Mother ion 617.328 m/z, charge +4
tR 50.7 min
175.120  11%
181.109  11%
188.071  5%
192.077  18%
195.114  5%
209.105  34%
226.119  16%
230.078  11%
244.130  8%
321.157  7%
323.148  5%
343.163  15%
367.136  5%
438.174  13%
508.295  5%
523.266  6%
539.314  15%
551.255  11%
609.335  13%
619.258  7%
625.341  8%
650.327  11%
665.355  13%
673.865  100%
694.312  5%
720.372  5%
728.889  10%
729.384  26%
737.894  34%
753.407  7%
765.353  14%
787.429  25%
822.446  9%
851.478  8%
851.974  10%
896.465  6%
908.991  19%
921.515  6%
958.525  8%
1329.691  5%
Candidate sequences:
#1 AHNDLVDKVQPGDRVNVTGIYR | 99%
Molecular formula: C106H172N34O34
Calculated monoisotopic mass: 2465.2775 Da
Source protein: DNA replication licensing factor MCM4 (MCM4, P33991)
Residues: 374-395
Species: Homo sapiens
Order not shown by the fragments: A1-H2, G12-D13, N16-V17, G19-Y21
Identified fragments: 673.865 = y12^2+; 209.105 = b2; 737.894 = y13^2+; 729.384 = y13-NH3^2+; 787.429 = y14^2+; 908.991 = y16^2+; 226.119 = internal QP; 539.314 = y9^2+; 343.163 = internal NDL; 765.353 = b7; 438.174 = b4; 609.335 = y5; 665.355 = y12-NH3^2+; 181.109 = a2; 551.255 = b5; 175.120 = y1; 650.327 = b6; 230.078 = internal ND; 728.889 = y13-H2O^2+; 851.974 = y15^2+ 13C; 822.446 = y7; 244.130 = internal DK; 851.478 = y15^2+; 958.525 = y17^2+; 625.341 = y11^2+; 321.157 = y2-NH3; 753.407 = y20^3+; 523.266 = a5; 921.515 = y8; 508.295 = y4; 323.148 = b3; 367.136 = internal HND; 1329.691 = y12-NH3

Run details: This one is from Homo sapiens. Sample details: material: cultured colon cancer cells; method: Q Exactive LC-MS/MS. Dissociation method: HCD.